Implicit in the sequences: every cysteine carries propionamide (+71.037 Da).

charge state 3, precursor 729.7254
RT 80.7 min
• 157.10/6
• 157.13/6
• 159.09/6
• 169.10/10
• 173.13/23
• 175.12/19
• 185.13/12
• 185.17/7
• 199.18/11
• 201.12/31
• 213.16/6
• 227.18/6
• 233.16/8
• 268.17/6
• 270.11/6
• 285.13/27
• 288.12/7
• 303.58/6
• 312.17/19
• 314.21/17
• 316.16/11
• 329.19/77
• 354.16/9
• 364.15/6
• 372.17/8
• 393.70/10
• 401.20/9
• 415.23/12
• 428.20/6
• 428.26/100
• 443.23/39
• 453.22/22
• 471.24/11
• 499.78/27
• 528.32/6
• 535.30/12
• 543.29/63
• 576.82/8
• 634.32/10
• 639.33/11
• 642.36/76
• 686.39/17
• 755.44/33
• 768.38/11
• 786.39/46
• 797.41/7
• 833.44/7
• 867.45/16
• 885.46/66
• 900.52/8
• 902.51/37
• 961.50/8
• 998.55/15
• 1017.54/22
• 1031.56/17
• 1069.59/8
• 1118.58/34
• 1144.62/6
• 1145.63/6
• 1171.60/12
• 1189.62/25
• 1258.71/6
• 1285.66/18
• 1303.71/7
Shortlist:
1. FHSVPAFVLATDFLVDVPGR: secure, 99%
PTMs: none
Bond coverage: 16 of 19
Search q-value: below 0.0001
From protein: Trans-L-3-hydroxyproline dehydratase (L3HYPDH, Q3SX04)
Residues: 159-178
Organism: Bos taurus
Residues the ladder does not order: F1-H2, P5-A6, P18-G19
Fragment matches: 157.13 = int LA-CO; 169.10 = int PA; 175.12 = y1; 185.13 = int LA; 185.17 = int VL-CO; 213.16 = int VL; 268.17 = int VPA; 270.11 = int ATD-H2O; 285.13 = b2; 288.12 = int ATD; 312.17 = y3-NH3; 316.16 = int PAF; 329.19 = y3; 354.16 = b3-H2O; 364.15 = int TDF; 372.17 = b3; 393.70 = b7^2; 401.20 = int LATD; 415.23 = int VPAF; 428.26 = y4; 443.23 = b8^2; 453.22 = b4-H2O; 471.24 = b4; 499.78 = b9^2; 528.32 = int PAFVL; 535.30 = b10^2; 543.29 = y5; 576.82 = b11-H2O^2; 634.32 = b12-H2O^2; 639.33 = b6; 642.36 = y6; 755.44 = y7; 768.38 = b7-H2O; 786.39 = b7; 867.45 = b8-H2O; 885.46 = b8; 902.51 = y8; 998.55 = b9; 1017.54 = y9; 1069.59 = b10; 1118.58 = y10; 1171.60 = y11-H2O; 1189.62 = y11; 1285.66 = b12

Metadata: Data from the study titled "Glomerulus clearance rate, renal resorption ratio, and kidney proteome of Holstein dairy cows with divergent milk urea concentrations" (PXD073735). The biological material was derived from Bos taurus. Experimental condition: strain: German Holstein; material: kidney cortex and medulla; medium: total mixed ration, 15% crude protein. Peptides were generated by digestion with trypsin. Spectrometer: Q Exactive HF.